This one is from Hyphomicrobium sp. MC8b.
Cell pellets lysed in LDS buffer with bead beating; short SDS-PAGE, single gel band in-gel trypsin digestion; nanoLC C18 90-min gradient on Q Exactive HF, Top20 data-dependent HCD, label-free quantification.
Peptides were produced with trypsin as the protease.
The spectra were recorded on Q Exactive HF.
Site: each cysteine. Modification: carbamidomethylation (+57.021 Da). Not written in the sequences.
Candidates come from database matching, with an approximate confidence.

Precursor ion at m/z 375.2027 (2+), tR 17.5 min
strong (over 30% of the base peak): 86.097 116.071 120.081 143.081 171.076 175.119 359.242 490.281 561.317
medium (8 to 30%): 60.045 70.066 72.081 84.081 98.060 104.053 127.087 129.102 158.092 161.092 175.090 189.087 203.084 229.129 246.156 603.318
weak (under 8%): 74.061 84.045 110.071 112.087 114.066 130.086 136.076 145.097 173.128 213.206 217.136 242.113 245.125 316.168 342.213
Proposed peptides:
1. STAMLAR [very strong]
Backbone bonds with an ion: 5 of 6 | Order not fixed by the main ion series: S1-T2
Fragment assignments:
- a1, 60.045
- Imm-T, 74.061
- Imm-L/I, 86.097
- Imm-M, 104.053
- Imm-R-17, 112.087
- y1-17, 158.092
- a2, 161.092
- b2-18, 171.076
- int(AM-28), 175.090
- y1, 175.119
- b2, 189.087
- int(AM), 203.084
- y2-17, 229.129
- b3-18, 242.113
- y2, 246.156
- int(AML), 316.168
- y3-17, 342.213
- y3, 359.242
- y4, 490.281
- y5, 561.317